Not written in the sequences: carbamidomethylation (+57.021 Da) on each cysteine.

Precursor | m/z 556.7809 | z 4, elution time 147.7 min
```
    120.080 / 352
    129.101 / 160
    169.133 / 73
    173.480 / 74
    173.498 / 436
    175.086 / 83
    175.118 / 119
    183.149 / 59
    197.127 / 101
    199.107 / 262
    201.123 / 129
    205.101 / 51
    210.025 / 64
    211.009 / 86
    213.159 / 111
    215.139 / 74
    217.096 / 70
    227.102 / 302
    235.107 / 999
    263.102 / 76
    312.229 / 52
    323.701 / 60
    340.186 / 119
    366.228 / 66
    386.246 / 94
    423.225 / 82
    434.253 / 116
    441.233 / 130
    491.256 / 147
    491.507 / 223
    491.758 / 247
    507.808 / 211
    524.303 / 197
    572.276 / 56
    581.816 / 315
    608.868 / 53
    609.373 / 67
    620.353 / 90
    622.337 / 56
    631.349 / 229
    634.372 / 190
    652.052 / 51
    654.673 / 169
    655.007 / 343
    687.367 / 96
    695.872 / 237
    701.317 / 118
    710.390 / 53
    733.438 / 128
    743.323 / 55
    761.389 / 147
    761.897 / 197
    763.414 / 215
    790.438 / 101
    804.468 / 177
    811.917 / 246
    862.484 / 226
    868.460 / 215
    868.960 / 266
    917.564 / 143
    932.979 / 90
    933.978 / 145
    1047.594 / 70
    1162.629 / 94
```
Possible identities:
- DFPELTMEVDGKVESIMKR, 0.99
Calculated mass: 2223.0915 Da
Explained intensity: 70%
Backbone bonds with an ion: 14 of 18
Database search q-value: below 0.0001
Observed mass: 2223.094 Da
Residues whose order the peaks leave open: D1-F2, G11-K12, S15-I16, M17-K18
Peak annotations:
  235.107 a2
  120.080 imm(F)
  655.007 y17^3 13C
  581.816 y10^2
  227.102 int(PE)
  868.960 y15^2 13C
  199.107 int(PE-CO)
  491.758 y17^4 13C2
  811.917 y14^2
  695.872 y12^2
  631.349 y11^2
  862.484 y7
  491.507 y17^4 13C
  763.414 y6
  868.460 y15^2
  761.897 y13^2 13C
  524.303 y9^2
  634.372 y5
  654.673 y17^3
  491.256 y17^4
  761.389 y13^2
  441.233 int(PELT)
  201.123 int(SI)
  175.118 y1
  340.186 int(PEL)
  701.317 int(PELTME)
  434.253 y3
  197.127 int(LT-H2O)
  1162.629 y10
  932.979 y16^2
  263.102 b2
  215.139 int(LT)
  1047.594 y9
  572.276 int(PELTM)

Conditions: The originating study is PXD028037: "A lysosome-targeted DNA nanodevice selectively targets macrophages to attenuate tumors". The sample was taken from Mus musculus. Cells lysed in 4% sodium deoxycholate, reduced with DTT, alkylated with iodoacetamide, trypsin digested overnight, SDC removed by TFA precipitation, desalted on Oasis HLB µElution plate; LC-MS/MS on Orbitrap Fusion Lumos. Proteolysis was carried out with trypsin. Instrument: Orbitrap Fusion Lumos (fragmentation by HCD).